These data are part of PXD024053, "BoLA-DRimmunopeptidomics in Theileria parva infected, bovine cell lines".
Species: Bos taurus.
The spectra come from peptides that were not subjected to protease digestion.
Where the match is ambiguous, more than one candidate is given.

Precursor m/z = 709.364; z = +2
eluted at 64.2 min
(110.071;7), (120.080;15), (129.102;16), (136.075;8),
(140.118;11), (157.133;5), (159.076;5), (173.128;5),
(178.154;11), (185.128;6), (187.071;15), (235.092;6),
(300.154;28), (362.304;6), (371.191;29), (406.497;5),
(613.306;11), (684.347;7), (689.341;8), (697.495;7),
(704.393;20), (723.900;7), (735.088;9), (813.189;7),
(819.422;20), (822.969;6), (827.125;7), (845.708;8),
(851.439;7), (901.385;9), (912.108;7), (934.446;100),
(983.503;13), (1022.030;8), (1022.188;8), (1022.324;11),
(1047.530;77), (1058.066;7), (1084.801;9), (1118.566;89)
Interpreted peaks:
y2 235.092
y6 704.393
y7 819.422
y8 934.446
y9 1047.530
y10 1118.566
b2 187.071
b3 300.154
b4 371.191
a2 159.076
int. IA-CO 157.133
int. IA 185.128
Top hit: GEIAIDDIRISTD
Probability correct: 99%
Modifications: none; Elemental formula: C59H100N16O24; Calculated monoisotopic mass: 1416.7096 Da; Share of listed intensity explained: 62%; Cleavages seen: 7 of 12; Species: Bos taurus; Measured neutral mass: 1416.713 Da; Residues whose order the peaks leave open: G1-E2, I8-S11, T12-D13